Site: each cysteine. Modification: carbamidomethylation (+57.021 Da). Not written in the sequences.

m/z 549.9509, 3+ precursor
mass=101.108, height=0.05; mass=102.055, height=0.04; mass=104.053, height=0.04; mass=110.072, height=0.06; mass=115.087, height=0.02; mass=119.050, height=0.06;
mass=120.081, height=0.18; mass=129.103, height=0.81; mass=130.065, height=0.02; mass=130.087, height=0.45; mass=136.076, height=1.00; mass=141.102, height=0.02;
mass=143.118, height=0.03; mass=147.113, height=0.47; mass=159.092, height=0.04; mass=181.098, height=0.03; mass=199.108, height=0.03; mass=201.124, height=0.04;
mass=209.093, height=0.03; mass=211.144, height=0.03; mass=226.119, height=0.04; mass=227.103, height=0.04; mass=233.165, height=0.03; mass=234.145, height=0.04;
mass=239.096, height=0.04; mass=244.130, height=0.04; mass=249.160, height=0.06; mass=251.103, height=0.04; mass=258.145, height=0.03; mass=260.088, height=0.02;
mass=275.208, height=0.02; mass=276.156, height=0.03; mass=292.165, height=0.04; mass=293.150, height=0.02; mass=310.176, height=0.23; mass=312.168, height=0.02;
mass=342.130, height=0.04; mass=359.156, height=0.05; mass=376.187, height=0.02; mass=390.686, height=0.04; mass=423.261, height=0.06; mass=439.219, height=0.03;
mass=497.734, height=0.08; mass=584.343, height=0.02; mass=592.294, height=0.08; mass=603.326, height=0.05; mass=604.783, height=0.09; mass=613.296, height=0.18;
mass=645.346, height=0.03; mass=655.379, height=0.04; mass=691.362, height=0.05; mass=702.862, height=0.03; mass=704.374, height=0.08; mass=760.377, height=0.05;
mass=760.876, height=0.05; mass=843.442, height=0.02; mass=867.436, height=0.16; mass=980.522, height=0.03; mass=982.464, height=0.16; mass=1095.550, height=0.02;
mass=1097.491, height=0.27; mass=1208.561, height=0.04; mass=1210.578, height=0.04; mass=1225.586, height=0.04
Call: KDDYTARLFDIYK (prob. 99%)
Modifications: none
Theoretical neutral mass: 1646.8304 Da
Precursor mass error: +0.3 ppm
Explained intensity: 67%
Bonds covered: 6 of 12
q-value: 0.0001
Measured neutral mass: 1646.831 Da
Assigned peaks: 101.11 (a1), 120.08 (immonium F), 129.10 (y1-H2O), 130.09 (y1-NH3), 136.08 (immonium Y), 147.11 (y1), 226.12 (b2-H2O), 227.10 (b2-NH3), 244.13 (b2), 292.17 (y2-H2O), 293.15 (y2-NH3), 310.18 (y2), 342.13 (b3-NH3), 359.16 (b3), 376.19 (int LFD), 423.26 (y3), 604.78 (b10-NH3^2), 613.30 (b10^2), 645.35 (y10^2), 702.86 (y11^2), 760.38 (y12^2), 760.88 (y12^2 13C), 1208.56 (b10-NH3), 1225.59 (b10)

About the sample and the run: The origin of the sample is Mus musculus. Protease used: trypsin. Fragmentation method: HCD.